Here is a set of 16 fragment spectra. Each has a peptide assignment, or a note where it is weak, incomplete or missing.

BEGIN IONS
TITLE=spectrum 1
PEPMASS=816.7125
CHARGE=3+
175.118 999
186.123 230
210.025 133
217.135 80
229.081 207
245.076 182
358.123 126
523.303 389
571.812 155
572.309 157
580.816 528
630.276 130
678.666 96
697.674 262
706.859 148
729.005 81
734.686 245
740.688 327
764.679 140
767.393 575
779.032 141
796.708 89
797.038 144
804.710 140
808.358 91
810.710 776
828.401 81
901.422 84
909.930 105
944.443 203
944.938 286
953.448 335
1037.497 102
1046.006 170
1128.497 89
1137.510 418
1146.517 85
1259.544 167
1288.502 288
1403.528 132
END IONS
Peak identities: -
Putative peptide: unassigned

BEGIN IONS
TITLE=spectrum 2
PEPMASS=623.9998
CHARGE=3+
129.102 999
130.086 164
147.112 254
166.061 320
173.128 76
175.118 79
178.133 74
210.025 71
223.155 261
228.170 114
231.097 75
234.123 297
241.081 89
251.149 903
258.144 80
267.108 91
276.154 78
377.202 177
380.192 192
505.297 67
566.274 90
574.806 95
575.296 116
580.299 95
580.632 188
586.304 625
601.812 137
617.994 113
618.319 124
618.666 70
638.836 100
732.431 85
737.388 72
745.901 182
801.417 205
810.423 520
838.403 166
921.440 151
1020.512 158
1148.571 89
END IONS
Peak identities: y1 = 147.112, y2 = 276.154, y3 = 377.202, y4 = 505.297, y8 = 1020.512, y9 = 1148.571, y10^2+ = 638.836, y12^2+ = 745.901, y13^2+ = 810.423, y14^3+ = 586.304, b2 = 251.149, b3 = 380.192, y1-H2O = 129.102, y1-NH3 = 130.086, y2-H2O = 258.144, y9-NH3^2+ = 566.274, y12-NH3^2+ = 737.388, y13-H2O^2+ = 801.417, a2 = 223.155, precursor-H2O^3+ = 617.994, precursor-NH3^3+ = 618.319, internal ET = 231.097, internal HE = 267.108
Putative peptide: LHETLKQC[+57.0215]QNLKTEK
Confidence in the match: secure
Not ruled out: none

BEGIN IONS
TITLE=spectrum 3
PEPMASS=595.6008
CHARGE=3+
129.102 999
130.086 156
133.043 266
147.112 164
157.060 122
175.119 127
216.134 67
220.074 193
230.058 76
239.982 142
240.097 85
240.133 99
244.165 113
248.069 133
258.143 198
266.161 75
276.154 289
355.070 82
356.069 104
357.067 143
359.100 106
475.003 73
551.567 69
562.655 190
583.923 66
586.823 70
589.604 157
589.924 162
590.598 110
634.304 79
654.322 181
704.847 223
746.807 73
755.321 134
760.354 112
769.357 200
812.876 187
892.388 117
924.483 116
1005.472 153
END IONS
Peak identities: y1 = 147.112, y2 = 276.154, y5 = 634.304, y7 = 892.388, y8 = 1005.472, y11^2+ = 654.322, y12^2+ = 704.847, y13^2+ = 769.357, y14^2+ = 812.876, b2 = 248.069, b13^2+ = 755.321, y1-H2O = 129.102, y1-NH3 = 130.086, y2-H2O = 258.143, y13-H2O^2+ = 760.354, b2-H2O = 230.058, b3-H2O = 359.100, b13-NH3^2+ = 746.807, a1 = 133.043, a2 = 220.074, precursor-H2O^3+ = 589.604, precursor-NH3^3+ = 589.924, internal SK = 216.134
Putative peptide: C[+57.0215]SETSSKLEEDKDEK
Confidence in the match: secure
Not ruled out: none

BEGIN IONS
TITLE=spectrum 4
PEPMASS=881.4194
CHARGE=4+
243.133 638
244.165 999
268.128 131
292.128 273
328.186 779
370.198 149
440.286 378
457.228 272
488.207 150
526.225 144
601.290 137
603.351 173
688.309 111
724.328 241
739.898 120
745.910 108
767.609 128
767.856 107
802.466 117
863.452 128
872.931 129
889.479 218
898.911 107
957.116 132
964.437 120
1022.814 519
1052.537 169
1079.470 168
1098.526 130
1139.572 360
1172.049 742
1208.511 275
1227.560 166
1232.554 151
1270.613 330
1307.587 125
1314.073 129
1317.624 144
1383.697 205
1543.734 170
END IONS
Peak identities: -
Putative peptide: no peptide assigned

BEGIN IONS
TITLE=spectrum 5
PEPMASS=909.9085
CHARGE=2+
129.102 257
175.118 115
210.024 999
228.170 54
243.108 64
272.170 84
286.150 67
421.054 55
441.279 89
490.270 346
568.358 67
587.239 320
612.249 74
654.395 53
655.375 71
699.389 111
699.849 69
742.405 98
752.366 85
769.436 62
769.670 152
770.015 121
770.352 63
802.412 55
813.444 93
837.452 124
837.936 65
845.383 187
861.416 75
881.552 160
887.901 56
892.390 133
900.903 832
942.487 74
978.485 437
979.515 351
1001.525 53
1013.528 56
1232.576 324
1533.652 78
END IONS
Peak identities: -
Putative peptide: not identified

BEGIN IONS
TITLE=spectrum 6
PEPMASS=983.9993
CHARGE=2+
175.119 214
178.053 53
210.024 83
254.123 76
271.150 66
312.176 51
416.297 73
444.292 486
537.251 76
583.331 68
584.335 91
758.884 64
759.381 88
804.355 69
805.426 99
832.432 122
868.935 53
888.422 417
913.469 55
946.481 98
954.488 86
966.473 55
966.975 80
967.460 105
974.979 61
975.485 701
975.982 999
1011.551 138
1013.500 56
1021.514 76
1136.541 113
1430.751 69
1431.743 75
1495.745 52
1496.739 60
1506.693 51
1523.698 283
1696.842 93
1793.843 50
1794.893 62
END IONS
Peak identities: -
Putative peptide: none found

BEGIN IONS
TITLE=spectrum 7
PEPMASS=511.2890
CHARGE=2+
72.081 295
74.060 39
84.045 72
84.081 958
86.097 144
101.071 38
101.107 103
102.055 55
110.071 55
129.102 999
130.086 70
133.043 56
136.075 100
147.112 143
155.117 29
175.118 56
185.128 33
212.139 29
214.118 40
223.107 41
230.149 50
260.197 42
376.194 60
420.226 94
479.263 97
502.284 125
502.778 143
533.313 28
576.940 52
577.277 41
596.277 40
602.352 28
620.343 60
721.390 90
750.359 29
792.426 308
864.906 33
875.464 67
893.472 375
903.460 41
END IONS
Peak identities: y1 = 147.112, y2 = 260.197, y3 = 420.226, y4 = 533.313, y5 = 620.343, y6 = 721.390, y7 = 792.426, y8 = 893.472, b2 = 230.149, b6 = 602.352, b8 = 875.464, y1-H2O = 129.102, y1-NH3 = 130.086, b2-H2O = 212.139, a1 = 101.107, precursor-H2O^2+ = 502.284, precursor-NH3^2+ = 502.778, imm. T = 74.060, imm. K-NH3 = 84.081, imm. L/I = 86.097, imm. C(cam) = 133.043
Putative peptide: KTATSLC[+57.0215]LK
Confidence in the match: secure
Not ruled out: none

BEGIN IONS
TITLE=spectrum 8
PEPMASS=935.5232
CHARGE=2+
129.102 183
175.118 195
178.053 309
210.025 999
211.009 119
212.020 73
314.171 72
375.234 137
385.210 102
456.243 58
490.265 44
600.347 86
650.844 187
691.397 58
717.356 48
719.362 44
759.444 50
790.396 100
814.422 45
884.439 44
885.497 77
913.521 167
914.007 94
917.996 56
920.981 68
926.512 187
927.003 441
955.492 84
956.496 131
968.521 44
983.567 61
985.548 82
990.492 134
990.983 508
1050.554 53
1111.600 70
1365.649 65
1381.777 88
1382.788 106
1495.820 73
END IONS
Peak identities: y1 = 175.118, y3 = 375.234, y4 = 490.265, y6 = 759.444, y8 = 985.548, b3 = 314.171, b4 = 385.210, b5 = 456.243, b9 = 885.497, b11 = 1111.600, b14 = 1495.820, y8-NH3 = 968.521, precursor-H2O^2+ = 926.512, precursor-NH3^2+ = 927.003
Putative peptide: [+42.0106]-ATVAATTKVPEIRDVTR
Confidence in the match: secure
Not ruled out: none

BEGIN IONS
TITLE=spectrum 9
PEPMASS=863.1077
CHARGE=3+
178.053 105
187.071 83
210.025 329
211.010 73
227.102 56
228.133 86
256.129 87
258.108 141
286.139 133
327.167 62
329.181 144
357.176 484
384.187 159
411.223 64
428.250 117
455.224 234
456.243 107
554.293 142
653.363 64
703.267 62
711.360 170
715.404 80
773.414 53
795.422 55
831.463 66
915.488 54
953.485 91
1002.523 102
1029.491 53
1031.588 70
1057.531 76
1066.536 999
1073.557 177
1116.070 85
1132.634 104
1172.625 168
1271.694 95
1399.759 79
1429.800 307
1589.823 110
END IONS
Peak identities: -
Putative peptide: not identified

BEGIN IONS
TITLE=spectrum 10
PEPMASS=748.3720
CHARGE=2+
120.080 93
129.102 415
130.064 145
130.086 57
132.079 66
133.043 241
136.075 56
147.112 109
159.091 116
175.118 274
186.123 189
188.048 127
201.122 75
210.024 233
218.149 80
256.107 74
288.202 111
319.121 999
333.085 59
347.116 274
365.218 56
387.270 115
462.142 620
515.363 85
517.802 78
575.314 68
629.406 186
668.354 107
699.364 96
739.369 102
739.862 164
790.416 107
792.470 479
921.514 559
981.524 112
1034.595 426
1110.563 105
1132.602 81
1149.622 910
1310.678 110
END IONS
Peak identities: y1 = 175.118, y2 = 288.202, y3 = 387.270, y4 = 515.363, y5 = 629.406, y6 = 792.470, y7 = 921.514, y8 = 1034.595, y8^2+ = 517.802, y9 = 1149.622, y9^2+ = 575.314, y10^2+ = 668.354, b2 = 347.116, b3 = 462.142, y9-NH3 = 1132.602, a1 = 133.043, a2 = 319.121, precursor-H2O^2+ = 739.369, precursor-NH3^2+ = 739.862, imm. Y = 136.075, imm. W = 159.091
Putative peptide: C[+57.0215]WDLEYNKVIR
Confidence in the match: secure
Not ruled out: none

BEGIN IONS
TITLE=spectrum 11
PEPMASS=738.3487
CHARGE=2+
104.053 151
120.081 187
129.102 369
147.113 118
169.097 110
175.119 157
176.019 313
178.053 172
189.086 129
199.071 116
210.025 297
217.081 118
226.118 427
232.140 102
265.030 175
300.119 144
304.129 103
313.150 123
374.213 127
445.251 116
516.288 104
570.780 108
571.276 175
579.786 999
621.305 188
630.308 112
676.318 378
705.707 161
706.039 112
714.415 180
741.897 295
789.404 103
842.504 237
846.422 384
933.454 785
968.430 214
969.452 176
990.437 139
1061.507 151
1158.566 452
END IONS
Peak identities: y1 = 175.119, y2 = 232.140, y4 = 374.213, y5 = 445.251, y6 = 516.288, y7 = 676.318, y8 = 789.404, y9 = 846.422, y10 = 933.454, y11 = 1061.507, y12 = 1158.566, y12^2+ = 579.786, y13^2+ = 630.308, b2 = 217.081, y12-H2O^2+ = 570.780, y12-NH3^2+ = 571.276, y13-H2O^2+ = 621.305, b2-H2O = 199.071, b3-H2O = 300.119, a2 = 189.086, internal PQ = 226.118, internal PQS = 313.150
Putative peptide: ESTPQSGIC[+57.0215]AAAAGR
Confidence in the match: secure
Not ruled out: none

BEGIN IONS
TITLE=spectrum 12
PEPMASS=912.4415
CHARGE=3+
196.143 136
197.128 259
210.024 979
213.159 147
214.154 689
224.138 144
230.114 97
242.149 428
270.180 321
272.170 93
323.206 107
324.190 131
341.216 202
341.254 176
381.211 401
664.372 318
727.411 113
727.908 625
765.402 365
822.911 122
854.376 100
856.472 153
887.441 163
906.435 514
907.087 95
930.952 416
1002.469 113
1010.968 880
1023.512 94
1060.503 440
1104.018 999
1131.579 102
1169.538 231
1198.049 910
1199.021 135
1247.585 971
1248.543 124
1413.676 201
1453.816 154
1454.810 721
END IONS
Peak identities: -
Putative peptide: not identified

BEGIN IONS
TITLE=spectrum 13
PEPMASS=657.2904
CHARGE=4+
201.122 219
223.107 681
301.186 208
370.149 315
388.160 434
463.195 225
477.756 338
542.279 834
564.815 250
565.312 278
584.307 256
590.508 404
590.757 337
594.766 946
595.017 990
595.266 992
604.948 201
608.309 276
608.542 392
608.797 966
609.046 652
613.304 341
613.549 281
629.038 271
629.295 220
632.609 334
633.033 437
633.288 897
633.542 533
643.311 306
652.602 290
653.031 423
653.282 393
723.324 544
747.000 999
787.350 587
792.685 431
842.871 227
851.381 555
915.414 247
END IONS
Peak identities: -
Putative peptide: no peptide assigned

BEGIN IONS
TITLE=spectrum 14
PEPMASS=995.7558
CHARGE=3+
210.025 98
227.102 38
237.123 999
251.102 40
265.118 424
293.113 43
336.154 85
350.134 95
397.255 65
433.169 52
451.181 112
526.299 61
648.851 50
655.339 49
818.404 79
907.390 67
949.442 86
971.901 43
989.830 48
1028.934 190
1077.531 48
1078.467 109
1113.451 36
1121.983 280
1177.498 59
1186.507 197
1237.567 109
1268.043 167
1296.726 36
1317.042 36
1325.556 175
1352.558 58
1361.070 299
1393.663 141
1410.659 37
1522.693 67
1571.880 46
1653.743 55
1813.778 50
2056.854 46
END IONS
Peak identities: y3 = 397.255, y4 = 526.299, y5 = 655.339, y6 = 818.404, y7 = 949.442, y8 = 1077.531, y9 = 1237.567, y11 = 1393.663, y12 = 1522.693, y13 = 1653.743, y14 = 1813.778, y14^2+ = 907.390, y15^2+ = 971.901, y16 = 2056.854, y16^2+ = 1028.934, y17^2+ = 1078.467, y18^2+ = 1121.983, y19^2+ = 1186.507, y20^2+ = 1268.043, y21^2+ = 1325.556, y22^2+ = 1361.070, b2 = 265.118, b3 = 336.154, b4 = 451.181, y19-H2O^2+ = 1177.498, y21-NH3^2+ = 1317.042, y22-NH3^2+ = 1352.558, b4-H2O = 433.169, a2 = 237.123, internal YE = 293.113, internal YAD = 350.134
Putative peptide: TYADYESVNEC[+57.0215]MEGVC[+57.0215]KMYEEHLK
Confidence in the match: secure
Not ruled out: none

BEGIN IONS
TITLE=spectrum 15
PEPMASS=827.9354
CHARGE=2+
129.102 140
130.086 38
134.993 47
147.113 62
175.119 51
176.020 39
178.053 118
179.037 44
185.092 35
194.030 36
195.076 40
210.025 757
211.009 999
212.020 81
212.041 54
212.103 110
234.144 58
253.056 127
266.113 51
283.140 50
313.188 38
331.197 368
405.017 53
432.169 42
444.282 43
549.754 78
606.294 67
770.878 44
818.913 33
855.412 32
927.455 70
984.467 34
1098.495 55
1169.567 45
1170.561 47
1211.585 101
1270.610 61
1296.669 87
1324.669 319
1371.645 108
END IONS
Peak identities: y1 = 147.113, y2 = 234.144, y3 = 331.197, y4 = 444.282, b3 = 432.169, b7 = 855.412, b9 = 1098.495, b9^2+ = 549.754, b10 = 1211.585, b10^2+ = 606.294, b11 = 1324.669, y1-H2O = 129.102, y1-NH3 = 130.086, y3-H2O = 313.188, a11 = 1296.669
Putative peptide: C[+57.0215]RDPINVENLLPSK
Confidence in the match: secure
Not ruled out: none

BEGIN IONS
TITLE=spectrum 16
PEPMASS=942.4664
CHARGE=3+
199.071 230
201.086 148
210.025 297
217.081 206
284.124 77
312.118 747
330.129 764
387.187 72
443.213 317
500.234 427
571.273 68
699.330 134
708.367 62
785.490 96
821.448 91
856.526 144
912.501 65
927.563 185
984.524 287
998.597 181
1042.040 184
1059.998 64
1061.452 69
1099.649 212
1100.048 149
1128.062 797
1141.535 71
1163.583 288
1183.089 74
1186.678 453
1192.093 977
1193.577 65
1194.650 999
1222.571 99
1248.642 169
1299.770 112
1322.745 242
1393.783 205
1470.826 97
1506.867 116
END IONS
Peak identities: y5 = 708.367, y6 = 821.448, y9 = 1194.650, y10 = 1322.745, y11 = 1393.783, y12 = 1506.867, y15^2+ = 912.501, y18^2+ = 1042.040, y20^2+ = 1128.062, y21^2+ = 1163.583, y22^2+ = 1192.093, y23^2+ = 1248.642, b2 = 201.086, b3 = 330.129, b4 = 443.213, b5 = 500.234, b6 = 571.273, y22-H2O^2+ = 1183.089, b3-H2O = 312.118, internal SE-H2O = 199.071, internal SE = 217.081, internal SELG = 387.187
Putative peptide: [+42.0106]-ASELGAGDDGSSTELAKPLYLQYLER
Confidence in the match: secure
Not ruled out: none

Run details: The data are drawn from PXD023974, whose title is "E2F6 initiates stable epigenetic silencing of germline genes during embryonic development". The biological material was derived from Mus musculus. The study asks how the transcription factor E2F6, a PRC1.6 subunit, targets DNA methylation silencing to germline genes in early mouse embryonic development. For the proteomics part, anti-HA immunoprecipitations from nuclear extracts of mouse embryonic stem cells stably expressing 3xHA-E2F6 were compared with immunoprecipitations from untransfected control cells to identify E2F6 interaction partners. Instrument of acquisition: Q Exactive Plus.